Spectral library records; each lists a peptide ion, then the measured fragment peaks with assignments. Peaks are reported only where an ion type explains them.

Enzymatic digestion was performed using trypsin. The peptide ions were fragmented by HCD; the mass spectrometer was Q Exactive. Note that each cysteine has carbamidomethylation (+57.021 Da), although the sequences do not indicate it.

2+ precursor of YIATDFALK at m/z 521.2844
120.081	49	imm F
129.103	50	y1-H2O+
130.087	40	y1-NH3+
136.076	999	imm Y
147.113	83	y1+
249.160	822	a2+
260.197	99	y2+
277.156	113	b2+
288.118	40	int(ATD)
331.235	74	y3+
334.139	44	int(DFA)
435.188	70	int(ATDF)
478.304	98	y4+
593.332	41	y5+
694.377	97	y6+
747.404	41	y7-H2O+
765.415	698	y7+
878.498	87	y8+
Reliability: 99%

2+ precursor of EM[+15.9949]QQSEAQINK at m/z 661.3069
101.072	311	imm Q
129.103	360	y1-H2O+
130.087	133	y1-NH3+
147.113	297	y1+
213.088	251	b2-CH4SO+
244.130	149	y2-NH3+
257.125	180	int(QQ)
259.075	761	b2-H2O+
261.156	840	y2+
276.103	198	int(M[+15.9949]Q)
277.086	252	b2+
374.241	417	y3+
387.134	458	b3-H2O+
416.176	106	int(QSEA)
502.298	215	y4+
514.265	242	y9-H2O++
515.191	252	b4-H2O+
573.337	446	y5+
602.224	149	b5-H2O+
702.379	306	y6+
789.413	999	y7+
899.459	106	y8-H2O+
900.445	323	y8-NH3+
917.472	332	y8+
1028.507	397	y9-NH3+
1045.529	336	y9+
Reliability: 99%